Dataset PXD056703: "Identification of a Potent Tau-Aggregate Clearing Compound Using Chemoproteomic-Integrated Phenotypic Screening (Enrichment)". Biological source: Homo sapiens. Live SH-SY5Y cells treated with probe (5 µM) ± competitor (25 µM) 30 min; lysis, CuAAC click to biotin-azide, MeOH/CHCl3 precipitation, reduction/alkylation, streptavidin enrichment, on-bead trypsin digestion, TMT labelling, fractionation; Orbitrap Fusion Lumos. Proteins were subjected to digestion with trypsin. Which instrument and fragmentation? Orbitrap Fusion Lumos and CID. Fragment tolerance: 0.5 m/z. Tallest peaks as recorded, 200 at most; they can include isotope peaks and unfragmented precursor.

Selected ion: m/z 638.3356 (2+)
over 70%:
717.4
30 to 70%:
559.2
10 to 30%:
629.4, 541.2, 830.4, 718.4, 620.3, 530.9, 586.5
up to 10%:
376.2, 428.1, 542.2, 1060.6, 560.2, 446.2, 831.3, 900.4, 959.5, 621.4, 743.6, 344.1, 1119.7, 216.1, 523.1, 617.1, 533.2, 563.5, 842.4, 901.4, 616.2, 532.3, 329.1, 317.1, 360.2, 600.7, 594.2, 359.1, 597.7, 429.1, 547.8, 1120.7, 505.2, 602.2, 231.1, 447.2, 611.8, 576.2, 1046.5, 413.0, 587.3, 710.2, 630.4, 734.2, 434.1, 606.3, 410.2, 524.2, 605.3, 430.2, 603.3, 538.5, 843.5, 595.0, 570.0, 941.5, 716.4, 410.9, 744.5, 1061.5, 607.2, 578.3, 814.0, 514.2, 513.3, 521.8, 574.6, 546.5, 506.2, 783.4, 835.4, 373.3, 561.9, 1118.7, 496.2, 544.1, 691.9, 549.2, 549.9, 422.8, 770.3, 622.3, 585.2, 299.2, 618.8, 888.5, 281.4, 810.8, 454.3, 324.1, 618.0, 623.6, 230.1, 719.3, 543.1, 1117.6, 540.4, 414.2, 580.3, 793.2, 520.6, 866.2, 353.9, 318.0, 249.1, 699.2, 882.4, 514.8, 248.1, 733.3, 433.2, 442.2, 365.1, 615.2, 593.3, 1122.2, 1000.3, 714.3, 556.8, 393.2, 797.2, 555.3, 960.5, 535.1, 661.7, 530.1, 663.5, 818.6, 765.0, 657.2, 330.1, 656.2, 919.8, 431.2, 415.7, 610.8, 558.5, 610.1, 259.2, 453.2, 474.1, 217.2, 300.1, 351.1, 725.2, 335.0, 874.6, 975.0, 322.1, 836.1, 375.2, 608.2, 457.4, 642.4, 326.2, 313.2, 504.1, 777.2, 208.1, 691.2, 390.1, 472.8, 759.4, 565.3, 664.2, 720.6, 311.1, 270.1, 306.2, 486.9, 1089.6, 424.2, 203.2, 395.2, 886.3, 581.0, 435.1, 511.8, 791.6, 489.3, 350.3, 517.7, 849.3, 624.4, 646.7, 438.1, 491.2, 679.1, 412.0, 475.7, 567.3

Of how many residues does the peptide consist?
The peptide is 9 residues long.

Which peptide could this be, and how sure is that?
* SQTELPDEK(+229.16)	high

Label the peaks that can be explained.
y1 +K(+229.16) at 376.2 | y3 +DE at 620.3 | y4 +P at 717.4 | y5 +L at 830.4 | y6 +E at 959.5 | y7 +T at 1060.6 | y7(2+) at 530.9 | b2 +SQ at 216.1 | b3 +T at 317.1 | b4 +E at 446.2 | b5 +L at 559.2 | b8 +PDE at 900.4 | b4-18 at 428.1 | b5-18 at 541.2 | p-18(2+) at 629.4 | b4 13C at 447.2 | b5 13C at 560.2 | y3 13C at 621.4 | y4 13C at 718.4 | y5 13C at 831.3 | b8 13C at 901.4 | y6 13C at 960.5 | y7 13C at 1061.5

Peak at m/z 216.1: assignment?
Peak m/z 216.1 -> b2: the first 2 residues (SQ), charge 1+.

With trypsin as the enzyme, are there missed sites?
There are none.